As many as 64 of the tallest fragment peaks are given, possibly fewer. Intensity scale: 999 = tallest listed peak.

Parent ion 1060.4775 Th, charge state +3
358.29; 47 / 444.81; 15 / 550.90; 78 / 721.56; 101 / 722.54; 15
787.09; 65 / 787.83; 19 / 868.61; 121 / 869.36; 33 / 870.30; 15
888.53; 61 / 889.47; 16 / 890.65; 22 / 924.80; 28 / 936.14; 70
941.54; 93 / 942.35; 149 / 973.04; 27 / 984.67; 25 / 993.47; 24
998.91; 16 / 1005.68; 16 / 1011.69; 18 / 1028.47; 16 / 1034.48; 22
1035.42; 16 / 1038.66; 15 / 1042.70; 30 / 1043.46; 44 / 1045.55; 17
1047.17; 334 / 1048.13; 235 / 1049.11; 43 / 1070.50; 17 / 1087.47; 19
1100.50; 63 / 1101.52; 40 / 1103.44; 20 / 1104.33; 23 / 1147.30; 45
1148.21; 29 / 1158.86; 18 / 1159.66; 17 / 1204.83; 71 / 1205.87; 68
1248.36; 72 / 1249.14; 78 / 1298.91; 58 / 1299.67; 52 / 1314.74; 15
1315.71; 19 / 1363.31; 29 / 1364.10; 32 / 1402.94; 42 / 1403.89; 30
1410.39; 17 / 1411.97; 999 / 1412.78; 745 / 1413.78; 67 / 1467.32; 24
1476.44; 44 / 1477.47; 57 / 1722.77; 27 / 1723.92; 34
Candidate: NNEPETSDSIPFIYMPEDPDPDRIMEK
Conf.: very high
Chemical formula: C137H207N33O50S2 | Calculated mass: 3178.4111 Da | Mass error: -0.1 ppm | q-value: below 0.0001 | Measured neutral mass: 3178.411 Da
Fragment annotation: 358.29 (b3), 550.90 (y9 2+), 721.56 (y12 2+), 787.09 (y13 2+), 868.61 (y14 2+), 888.53 (y7), 889.47 (y7 isotope), 941.54 (y24 3+), 984.67 (y25 3+), 1047.17 (y17 2+), 1087.47 (b10), 1100.50 (y9), 1101.52 (y9 isotope), 1103.44 (y18 2+), 1147.30 (y19 2+), 1204.83 (y20 2+), 1248.36 (y21 2+), 1298.91 (y22 2+), 1363.31 (y23 2+), 1411.97 (y24 2+), 1467.32 (y25-H2O 2+), 1476.44 (y25 2+)

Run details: Sample organism: Magallana gigas. Conditions of this sample: material: gill mitochondria; extract: phosphoprotein-enriched mitochondrial proteins. The enzyme used for digestion was trypsin. The fragment scans are low resolution (about ±0.5 m/z).